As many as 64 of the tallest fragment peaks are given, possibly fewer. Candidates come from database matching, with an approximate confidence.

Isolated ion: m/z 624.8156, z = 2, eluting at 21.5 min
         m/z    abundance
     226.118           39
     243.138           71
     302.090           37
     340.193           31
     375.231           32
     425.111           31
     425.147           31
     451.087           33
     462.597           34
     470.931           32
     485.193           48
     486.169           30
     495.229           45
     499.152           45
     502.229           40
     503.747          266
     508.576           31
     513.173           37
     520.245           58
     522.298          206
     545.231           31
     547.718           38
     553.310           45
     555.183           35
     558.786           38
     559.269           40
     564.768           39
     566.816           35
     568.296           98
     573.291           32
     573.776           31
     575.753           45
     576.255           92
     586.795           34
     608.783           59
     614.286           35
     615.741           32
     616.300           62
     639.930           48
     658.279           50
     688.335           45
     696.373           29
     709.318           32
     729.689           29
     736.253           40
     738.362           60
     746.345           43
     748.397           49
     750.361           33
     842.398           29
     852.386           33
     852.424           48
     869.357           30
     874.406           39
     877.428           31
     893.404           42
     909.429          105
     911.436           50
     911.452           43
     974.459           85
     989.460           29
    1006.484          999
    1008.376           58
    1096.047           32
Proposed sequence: NKPGNTDFSIR
Posterior probability: 99%
Chemical formula: C53H85N17O18
Matched intensity: 53%
Cleavages seen: 6 of 10
Measured neutral mass: 1247.617 Da
Specificity: one end was not made by the enzyme
Fragment matches: 226.12 is b2-NH3+; 243.14 is b2+; 340.19 is b3+; 375.23 is y3+; 485.19 is internal PGNTD; 495.23 is y9-NH3++; 503.75 is y9++; 522.30 is y4+; 558.79 is y10-H2O++; 559.27 is y10-NH3++; 616.30 is precursor-NH3++; 709.32 is b7-H2O+; 738.36 is y6+; 852.42 is y7+; 874.41 is b8+; 909.43 is y8+; 989.46 is y9-NH3+; 1006.48 is y9+

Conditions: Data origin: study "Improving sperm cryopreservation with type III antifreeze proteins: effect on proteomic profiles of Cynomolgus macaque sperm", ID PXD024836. Sample details: organism: Macaca fascicularis; material: sperm. The protein sample was treated with trypsin for digestion. Data acquired on timsTOF Pro.